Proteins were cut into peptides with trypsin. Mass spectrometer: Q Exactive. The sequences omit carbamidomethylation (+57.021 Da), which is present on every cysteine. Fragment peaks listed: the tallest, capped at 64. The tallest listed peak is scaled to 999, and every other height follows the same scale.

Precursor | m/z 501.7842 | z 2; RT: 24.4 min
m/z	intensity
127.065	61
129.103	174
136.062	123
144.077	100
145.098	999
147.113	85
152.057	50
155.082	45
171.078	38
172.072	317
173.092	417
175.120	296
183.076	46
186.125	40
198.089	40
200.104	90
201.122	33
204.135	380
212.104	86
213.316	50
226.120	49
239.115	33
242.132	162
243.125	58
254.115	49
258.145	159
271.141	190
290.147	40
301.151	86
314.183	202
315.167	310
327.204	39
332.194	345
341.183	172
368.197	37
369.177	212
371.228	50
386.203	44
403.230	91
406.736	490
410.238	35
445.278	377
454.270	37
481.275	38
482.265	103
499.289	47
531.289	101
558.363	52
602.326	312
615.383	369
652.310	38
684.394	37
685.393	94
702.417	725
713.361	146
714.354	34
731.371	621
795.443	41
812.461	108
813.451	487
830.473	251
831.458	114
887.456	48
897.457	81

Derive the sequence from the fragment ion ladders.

Precursor neutral mass is 1001.554 Da (m/z 501.7842, charge state 2+).

y ladder, read from the C-terminal end, beginning with water plus a proton (19.018):
y1 147.113: +128.095 = K
y2 204.135: +57.022 = G
y3 332.194: +128.059 = Q
y4 445.278: +113.084 = L/I
y5 558.363: +113.085 = L/I
y6 615.383: +57.020 = G
y7 702.417: +87.034 = S
y8 830.473: +128.056 = Q
Gap between the last y ion and the whole peptide (MH+): 172.09 = possibly A + T (order not shown)

From a start of one proton (1.007), the b ions read from the N-terminal end:
b2 173.092: +172.085 = possibly A + T (order not shown)
b3 301.151: +128.059 = Q

These steps get as far as [gap 172.085]QSGLLQGK, leaving the gaps open. Mass does not tell L from I, so L stands for either.

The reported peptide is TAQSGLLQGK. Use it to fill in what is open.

TA weighs 172.085, for the gap of 172.085.
Total: 1001.551 Da calculated, 1001.554 Da from the precursor.

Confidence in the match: high
Fragment matches:
  147.113 y1
  204.135 y2
  332.194 y3
  445.278 y4
  558.363 y5
  615.383 y6
  702.417 y7
  830.473 y8
  173.092 b2
  301.151 b3
  129.103 y1-H2O
  186.125 y2-H2O
  314.183 y3-H2O
  315.167 y3-NH3
  685.393 y7-NH3
  812.461 y8-H2O
  813.451 y8-NH3
  406.736 y8-H2O^2+
  155.082 b2-H2O
  145.098 a2
  200.104 int AQ
  258.145 int SGL
  371.228 int SGLL
  386.203 int QSGL
Apparently also in the isolation window: NGVEAQLDR (2+), giving b2 172.072, y1 175.120, b3 271.141, y2 290.147, y3 403.230, y4 531.289, y5 602.326, y6 731.371, y8 887.456